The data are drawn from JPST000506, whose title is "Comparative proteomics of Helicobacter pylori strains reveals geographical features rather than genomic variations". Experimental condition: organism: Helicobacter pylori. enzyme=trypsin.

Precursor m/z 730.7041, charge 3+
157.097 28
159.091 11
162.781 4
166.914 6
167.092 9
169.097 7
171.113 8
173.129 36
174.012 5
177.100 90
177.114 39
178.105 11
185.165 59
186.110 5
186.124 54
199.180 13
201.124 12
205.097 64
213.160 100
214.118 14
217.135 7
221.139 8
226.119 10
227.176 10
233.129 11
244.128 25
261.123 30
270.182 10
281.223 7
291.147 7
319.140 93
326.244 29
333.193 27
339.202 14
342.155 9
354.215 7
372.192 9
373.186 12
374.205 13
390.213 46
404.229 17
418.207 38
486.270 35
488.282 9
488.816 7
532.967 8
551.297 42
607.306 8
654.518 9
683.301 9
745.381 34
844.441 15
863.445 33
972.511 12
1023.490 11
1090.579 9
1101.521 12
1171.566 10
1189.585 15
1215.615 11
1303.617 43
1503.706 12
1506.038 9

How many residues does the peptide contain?
Residue count: 19.

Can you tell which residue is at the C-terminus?
Lysine [K].

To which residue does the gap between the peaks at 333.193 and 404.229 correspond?
The two peaks differ by 71.036; this matches alanine (A), residue mass 71.037.

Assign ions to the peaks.
| m/z | ion |
|---|---|
| 333.193 | y2 +WK |
| 404.229 | y3 +A |
| 551.297 | y4 +F |
| 745.381 | y5 +H[Carbamidomethyl] |
| 373.186 | y5²⁺ |
| 844.441 | y6 +V |
| 972.511 | y7 +Q |
| 1303.617 | y10 +DSE |
| 1503.706 | y12 +SI |
| 205.097 | b2 +GF |
| 319.140 | b3 +N |
| 418.207 | b4 +V |
| 1171.566 | y9-NH3 |
| 177.100 | a2 |
| 291.147 | a3 |
| 390.213 | a4 |
| 226.119 | internal GVS-H2O |
| 244.128 | internal GVS |
| 270.182 | internal VIG |
| 159.091 | W immonium |
| 178.105 | a2 iso1 |

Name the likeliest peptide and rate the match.
GFNVIGVSIDSEQVH[Carbamidomethyl]FAWK, 0.90

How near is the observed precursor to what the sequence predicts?
m/z (calc) = 730.7041; error = 0.0 ppm.

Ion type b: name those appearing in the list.
b2, b3 and b4.

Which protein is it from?
Alkyl hydroperoxide reductase C (ahpC, P21762, Helicobacter pylori), residues 67 to 85.

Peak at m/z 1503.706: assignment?
The ion observed at m/z 1503.706 is y12. It represents the last 12 residues (SIDSEQVHFAWK), charge 1+.